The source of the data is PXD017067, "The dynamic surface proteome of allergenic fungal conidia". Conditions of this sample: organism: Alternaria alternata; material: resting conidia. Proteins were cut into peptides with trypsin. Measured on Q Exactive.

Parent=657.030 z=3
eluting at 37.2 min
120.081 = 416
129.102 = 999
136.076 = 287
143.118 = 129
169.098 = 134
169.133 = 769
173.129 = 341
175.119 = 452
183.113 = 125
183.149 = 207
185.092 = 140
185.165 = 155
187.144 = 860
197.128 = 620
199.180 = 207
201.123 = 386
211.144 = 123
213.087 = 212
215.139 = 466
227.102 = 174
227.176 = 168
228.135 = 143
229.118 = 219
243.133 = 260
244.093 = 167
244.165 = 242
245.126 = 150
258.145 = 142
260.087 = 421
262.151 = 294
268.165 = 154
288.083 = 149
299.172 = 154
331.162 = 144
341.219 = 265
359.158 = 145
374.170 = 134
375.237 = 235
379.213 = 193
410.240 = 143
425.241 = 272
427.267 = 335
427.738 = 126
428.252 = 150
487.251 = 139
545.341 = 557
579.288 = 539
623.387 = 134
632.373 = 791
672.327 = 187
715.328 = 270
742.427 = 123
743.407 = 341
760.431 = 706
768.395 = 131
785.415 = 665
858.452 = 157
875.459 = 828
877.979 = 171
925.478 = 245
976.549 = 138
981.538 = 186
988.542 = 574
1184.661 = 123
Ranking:
1. SGDVKQGLPVLDQSGLISR: very strong
Mods: none
Elemental formula: C84H145N25O29
Calculated mass: 1968.0640 Da
Neutral mass: 1968.068 Da
Order not fixed by the main ion series: S1-D3, Q6-G7, P9-V10, G15-L16
Fragment annotation:
120.081 = 416 = ?
129.102 = 999 = ?
136.076 = 287 = ?
143.118 = 129 = ?
169.098 = 134 = ?
169.133 = 769 = ?
173.129 = 341 = ?
175.119 = 452 = y1
183.113 = 125 = ?
183.149 = 207 = ?
185.092 = 140 = ?
185.165 = 155 = ?
187.144 = 860 = ?
197.128 = 620 = ?
199.180 = 207 = ?
201.123 = 386 = ?
211.144 = 123 = ?
213.087 = 212 = ?
215.139 = 466 = ?
227.102 = 174 = ?
227.176 = 168 = ?
228.135 = 143 = ?
229.118 = 219 = ?
243.133 = 260 = ?
244.093 = 167 = ?
244.165 = 242 = ?
245.126 = 150 = y2-NH3
258.145 = 142 = internal SGL
260.087 = 421 = b3
262.151 = 294 = y2
268.165 = 154 = internal GLP
288.083 = 149 = ?
299.172 = 154 = internal QGL
331.162 = 144 = a4
341.219 = 265 = ?
359.158 = 145 = b4
374.170 = 134 = ?
375.237 = 235 = y3
379.213 = 193 = ?
410.240 = 143 = ?
425.241 = 272 = internal PVLD
427.267 = 335 = internal KQGL
427.738 = 126 = ?
428.252 = 150 = ?
487.251 = 139 = b5
545.341 = 557 = y5
579.288 = 539 = ?
623.387 = 134 = ?
632.373 = 791 = y6
672.327 = 187 = b7
715.328 = 270 = ?
742.427 = 123 = y7-H2O
743.407 = 341 = y7-NH3
760.431 = 706 = y7
768.395 = 131 = b8-NH3
785.415 = 665 = b8
858.452 = 157 = ?
875.459 = 828 = y8
877.979 = 171 = ?
925.478 = 245 = ?
976.549 = 138 = ?
981.538 = 186 = b10
988.542 = 574 = y9
1184.661 = 123 = y11